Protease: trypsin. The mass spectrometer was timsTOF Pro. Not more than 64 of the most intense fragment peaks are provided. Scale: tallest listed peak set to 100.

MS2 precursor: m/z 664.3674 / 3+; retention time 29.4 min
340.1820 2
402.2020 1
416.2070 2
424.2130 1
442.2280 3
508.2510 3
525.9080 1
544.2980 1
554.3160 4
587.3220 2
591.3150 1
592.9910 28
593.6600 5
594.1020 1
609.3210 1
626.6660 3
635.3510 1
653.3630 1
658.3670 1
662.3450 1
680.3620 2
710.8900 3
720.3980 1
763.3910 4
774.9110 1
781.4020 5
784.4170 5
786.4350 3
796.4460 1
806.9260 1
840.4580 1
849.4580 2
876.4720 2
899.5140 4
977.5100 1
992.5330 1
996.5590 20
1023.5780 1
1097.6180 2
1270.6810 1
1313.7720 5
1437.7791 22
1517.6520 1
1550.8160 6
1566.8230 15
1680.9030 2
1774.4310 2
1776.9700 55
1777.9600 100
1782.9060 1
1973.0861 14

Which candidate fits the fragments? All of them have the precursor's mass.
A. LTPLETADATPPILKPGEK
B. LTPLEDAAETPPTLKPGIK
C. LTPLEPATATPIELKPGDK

LTPLEPATATPIELKPGDK, option C.

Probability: 99%
Peak annotations:
mz,ion
340.18,int(PLE)
416.21,y4
442.23,int(PATAT)
544.30,y5
554.32,b5
592.99,y17(3+)
609.32,int(PLEPAT)
635.35,y12(2+)
658.37,precursor-H2O(3+)
662.35,y13-NH3(2+)
710.89,y14-NH3(2+)
774.91,y15-H2O(2+)
786.44,y7
840.46,y16(2+)
876.47,b9-H2O
899.51,y8
977.51,b10-H2O
996.56,y9
1097.62,y10
1437.78,y14
1566.82,y15
1776.97,y17
1777.96,y17 isotope